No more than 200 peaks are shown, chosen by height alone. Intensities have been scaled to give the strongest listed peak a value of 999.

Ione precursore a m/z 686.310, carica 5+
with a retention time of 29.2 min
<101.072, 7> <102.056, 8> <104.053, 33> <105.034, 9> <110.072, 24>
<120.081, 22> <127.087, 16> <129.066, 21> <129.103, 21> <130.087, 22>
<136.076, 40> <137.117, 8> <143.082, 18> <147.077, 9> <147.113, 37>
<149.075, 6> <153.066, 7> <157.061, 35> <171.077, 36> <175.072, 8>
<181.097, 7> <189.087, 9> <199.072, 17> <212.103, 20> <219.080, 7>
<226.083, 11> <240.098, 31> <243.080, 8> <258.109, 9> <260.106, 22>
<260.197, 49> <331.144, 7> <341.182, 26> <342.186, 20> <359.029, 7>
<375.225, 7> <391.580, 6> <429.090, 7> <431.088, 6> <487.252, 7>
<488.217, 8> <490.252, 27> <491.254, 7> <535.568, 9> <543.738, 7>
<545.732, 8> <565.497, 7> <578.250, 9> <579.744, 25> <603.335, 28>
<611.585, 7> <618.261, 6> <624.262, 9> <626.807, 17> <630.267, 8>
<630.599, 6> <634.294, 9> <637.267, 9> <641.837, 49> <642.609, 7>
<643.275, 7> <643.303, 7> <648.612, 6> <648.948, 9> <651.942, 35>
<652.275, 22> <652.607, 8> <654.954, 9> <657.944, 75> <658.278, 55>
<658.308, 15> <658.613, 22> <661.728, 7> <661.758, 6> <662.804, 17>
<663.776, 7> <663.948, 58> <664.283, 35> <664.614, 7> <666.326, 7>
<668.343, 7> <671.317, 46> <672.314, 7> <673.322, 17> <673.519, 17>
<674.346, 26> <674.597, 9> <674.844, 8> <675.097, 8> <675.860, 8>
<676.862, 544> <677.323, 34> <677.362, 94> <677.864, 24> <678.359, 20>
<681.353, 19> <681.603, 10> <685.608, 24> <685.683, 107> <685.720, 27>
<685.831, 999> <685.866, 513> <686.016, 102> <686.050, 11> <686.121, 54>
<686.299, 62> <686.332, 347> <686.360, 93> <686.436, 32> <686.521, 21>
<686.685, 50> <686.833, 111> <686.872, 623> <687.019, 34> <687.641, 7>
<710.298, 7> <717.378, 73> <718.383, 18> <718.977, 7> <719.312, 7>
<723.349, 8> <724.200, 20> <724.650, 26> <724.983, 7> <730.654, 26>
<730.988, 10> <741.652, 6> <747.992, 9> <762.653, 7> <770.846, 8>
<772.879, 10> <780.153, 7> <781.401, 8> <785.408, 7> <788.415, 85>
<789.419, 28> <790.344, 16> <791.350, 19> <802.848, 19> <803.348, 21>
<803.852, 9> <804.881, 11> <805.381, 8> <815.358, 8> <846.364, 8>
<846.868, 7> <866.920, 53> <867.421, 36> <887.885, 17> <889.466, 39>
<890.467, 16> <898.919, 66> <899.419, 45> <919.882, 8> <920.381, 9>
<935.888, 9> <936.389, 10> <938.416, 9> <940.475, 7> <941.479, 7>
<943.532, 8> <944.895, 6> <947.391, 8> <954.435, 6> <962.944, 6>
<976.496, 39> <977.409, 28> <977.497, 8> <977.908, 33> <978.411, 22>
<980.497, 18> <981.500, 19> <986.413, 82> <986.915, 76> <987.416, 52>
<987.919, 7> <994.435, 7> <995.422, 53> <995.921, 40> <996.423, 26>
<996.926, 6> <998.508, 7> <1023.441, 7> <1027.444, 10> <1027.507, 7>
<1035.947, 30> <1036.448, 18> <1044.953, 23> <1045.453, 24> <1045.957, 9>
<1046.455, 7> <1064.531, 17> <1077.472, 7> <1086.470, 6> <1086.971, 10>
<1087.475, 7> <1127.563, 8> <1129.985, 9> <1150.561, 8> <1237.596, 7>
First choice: EQHQHSDLDSNQTHSSGTVTSSSSTANIDDLK via the M+1 peak
Certainty: highly likely
Calculated mass: 3425.5203 Da
Matched intensity: 18%
From protein: Cytoskeleton-associated protein 5 (CKAP5, Q14008)
Location: 1990-2021
Neutral mass: 3426.514 Da (M+1 peak)
Assigned peaks:
  788.415 y7
  986.413 b18-H2O 2+
  986.915 b18-H2O 2+ isotope
  717.378 y6
  663.948 b18 3+
  995.422 b18 2+
  987.416 b18-H2O 2+ 2nd isotope
  260.197 y2
  995.921 b18 2+ isotope
  976.496 y9
  889.466 y8
  147.113 y1
  664.283 b18 3+ isotope
  240.098 b2-H2O
  1035.947 b19-H2O 2+
  789.419 y7 isotope
  603.335 y5
  490.252 y4
  996.423 b18 2+ 2nd isotope
  730.654 b20 3+
  110.072 imm H
  1045.453 b19 2+ isotope
  1044.953 b19 2+
  130.087 y1-NH3
  129.103 y1-H2O
  1036.448 b19-H2O 2+ isotope
  718.383 y6 isotope
  890.467 y8 isotope
  1086.971 b20-NH3 2+
  730.988 b20 3+ isotope
  936.389 b17-H2O 2+ isotope
  935.888 b17-H2O 2+
  637.267 b11-H2O 2+
  258.109 b2
  1129.985 b21-H2O 2+
  1045.957 b19 2+ 2nd isotope
  102.056 a1
  977.497 y9 isotope
  488.217 b8 2+
  1150.561 y11
  630.267 b17 3+
  545.732 b9 2+
  1237.596 y12
  101.072 imm Q
  710.298 b12 2+
  491.254 y4 isotope
  987.919 b18-H2O 2+ 3rd isotope
  1087.475 b20-NH3 2+ isotope
  375.225 y3
  664.614 b18 3+ 2nd isotope
  1046.455 b19 2+ 3rd isotope
  944.895 b17 2+
  1086.470 b20-H2O 2+
  630.599 b17 3+ isotope
  996.926 b18 2+ 3rd isotope

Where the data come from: Derived from Homo sapiens. Experimental condition: strain: HEK293; material: cells; method: SILAC labelling; fraction: 08. Protease for the digest: trypsin. The fragmentation method was HCD.